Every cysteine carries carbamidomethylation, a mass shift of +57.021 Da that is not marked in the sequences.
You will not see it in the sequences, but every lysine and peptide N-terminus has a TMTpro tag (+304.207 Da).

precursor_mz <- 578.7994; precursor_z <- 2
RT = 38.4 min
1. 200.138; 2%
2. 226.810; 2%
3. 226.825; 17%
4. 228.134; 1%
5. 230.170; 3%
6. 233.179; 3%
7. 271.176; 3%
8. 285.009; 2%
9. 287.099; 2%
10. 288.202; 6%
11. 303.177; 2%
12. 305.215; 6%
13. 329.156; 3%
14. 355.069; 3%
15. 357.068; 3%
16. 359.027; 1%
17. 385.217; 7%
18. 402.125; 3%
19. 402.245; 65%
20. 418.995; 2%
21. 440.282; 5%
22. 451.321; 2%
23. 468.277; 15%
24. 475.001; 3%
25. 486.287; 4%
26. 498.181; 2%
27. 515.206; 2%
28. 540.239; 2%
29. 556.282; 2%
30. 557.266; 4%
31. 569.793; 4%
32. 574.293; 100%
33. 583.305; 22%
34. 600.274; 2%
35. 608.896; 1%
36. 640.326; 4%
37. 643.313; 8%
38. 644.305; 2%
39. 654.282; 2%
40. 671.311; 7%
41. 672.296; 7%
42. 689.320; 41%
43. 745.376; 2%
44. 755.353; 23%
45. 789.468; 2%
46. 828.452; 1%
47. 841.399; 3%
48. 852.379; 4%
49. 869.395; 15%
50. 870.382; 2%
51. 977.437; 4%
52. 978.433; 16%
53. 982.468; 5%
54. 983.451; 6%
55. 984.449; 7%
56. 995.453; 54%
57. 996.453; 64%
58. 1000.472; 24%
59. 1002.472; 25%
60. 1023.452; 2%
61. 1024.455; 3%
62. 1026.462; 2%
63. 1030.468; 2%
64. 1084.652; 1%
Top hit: YN(deam)GDNLR
Certainty: 99%
Mods: deamidation on N2
Elemental formula: C43[13C]7H78N12[15N]2O17
Bond coverage: 5 of 6
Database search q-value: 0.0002
Species: Bdellovibrio bacteriovorus
Precursor neutral mass: 1155.584 Da
Order not shown by the fragments: L6-R7
Labelled peaks: 574.293 (y5), 402.245 (y3), 689.320 (y6), 755.353 (b4), 583.305 (b2), 468.277 (b1), 869.395 (b5), 671.311 (y6-H2O), 672.296 (y6-NH3), 385.217 (y3-NH3), 288.202 (y2), 305.215 (whole tag), 440.282 (a1), 557.266 (y5-NH3), 640.326 (b3), 569.793 (parent-H2O^2), 271.176 (y2-NH3), 841.399 (a5), 402.125 (internal N(deam)GDN), 287.099 (internal GDN), 200.138 (internal NL-CO), 556.282 (y5-H2O), 228.134 (internal NL)

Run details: The digest was prepared with trypsin. Tandem mass spectra were obtained on Orbitrap Fusion Lumos.